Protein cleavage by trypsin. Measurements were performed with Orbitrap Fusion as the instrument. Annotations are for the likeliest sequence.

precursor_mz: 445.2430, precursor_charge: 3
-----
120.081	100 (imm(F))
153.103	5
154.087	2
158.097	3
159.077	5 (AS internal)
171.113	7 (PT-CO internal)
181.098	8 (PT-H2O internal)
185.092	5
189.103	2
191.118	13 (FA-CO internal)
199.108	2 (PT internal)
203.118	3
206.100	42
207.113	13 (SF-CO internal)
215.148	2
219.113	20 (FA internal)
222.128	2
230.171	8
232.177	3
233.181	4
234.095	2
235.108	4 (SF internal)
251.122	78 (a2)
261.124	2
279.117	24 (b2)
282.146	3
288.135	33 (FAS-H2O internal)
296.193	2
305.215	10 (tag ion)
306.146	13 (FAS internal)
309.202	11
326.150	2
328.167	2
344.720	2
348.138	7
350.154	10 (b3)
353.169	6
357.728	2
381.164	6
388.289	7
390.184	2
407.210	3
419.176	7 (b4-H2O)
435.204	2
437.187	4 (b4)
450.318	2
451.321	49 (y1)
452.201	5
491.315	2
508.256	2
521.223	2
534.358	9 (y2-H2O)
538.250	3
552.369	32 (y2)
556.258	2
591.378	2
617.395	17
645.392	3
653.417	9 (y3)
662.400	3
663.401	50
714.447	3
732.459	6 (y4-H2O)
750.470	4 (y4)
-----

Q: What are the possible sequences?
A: MFASFPTTK(tmtpro) [secure]